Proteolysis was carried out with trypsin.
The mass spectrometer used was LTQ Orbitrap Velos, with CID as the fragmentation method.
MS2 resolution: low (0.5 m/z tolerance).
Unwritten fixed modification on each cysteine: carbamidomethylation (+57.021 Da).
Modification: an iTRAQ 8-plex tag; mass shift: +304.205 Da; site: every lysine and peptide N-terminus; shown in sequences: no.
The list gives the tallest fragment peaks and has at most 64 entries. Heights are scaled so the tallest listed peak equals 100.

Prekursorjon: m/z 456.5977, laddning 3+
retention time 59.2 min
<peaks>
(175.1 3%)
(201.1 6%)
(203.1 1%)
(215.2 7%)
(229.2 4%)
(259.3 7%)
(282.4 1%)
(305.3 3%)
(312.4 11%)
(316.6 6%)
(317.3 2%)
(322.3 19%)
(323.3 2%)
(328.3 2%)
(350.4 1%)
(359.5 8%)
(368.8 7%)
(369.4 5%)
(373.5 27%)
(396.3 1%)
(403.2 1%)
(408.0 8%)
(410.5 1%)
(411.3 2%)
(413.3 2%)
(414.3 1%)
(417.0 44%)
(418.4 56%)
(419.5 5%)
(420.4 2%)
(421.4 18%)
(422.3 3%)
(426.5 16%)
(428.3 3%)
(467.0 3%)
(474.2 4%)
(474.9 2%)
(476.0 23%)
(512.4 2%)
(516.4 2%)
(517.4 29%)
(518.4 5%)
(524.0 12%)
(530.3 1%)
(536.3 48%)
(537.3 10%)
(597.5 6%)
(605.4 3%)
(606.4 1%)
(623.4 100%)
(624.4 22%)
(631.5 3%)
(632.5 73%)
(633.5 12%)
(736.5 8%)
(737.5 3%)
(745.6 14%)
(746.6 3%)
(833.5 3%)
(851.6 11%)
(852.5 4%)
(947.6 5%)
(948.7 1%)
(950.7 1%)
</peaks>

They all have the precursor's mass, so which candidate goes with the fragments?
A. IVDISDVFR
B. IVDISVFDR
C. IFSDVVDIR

A: IVDISDVFR.

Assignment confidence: confident
Interpreted peaks:
623.4 y5+
632.5 b3+
418.4 b1+
536.3 y4+
417.0 b5++
517.4 b2+
373.5 b4++
476.0 y8++
624.4 y5+ 13C
322.3 y2+
421.4 y3+
426.5 y7++
745.6 b4+
633.5 b3+ 13C
524.0 b7++
851.6 y7+
312.4 y5++
537.3 y4+ 13C
408.0 b5-H2O++
736.5 y6+
368.8 y6++
597.5 b8++
419.5 b1+ 13C
947.6 b6+
852.5 y7+ 13C
605.4 y5-H2O+
737.5 y6+ 13C
422.3 y3+ 13C
833.5 y7-H2O+
305.3 y2-NH3+
746.6 b4+ 13C
175.1 y1+
606.4 y5-H2O+ 13C
950.7 y8+
948.7 b6+ 13C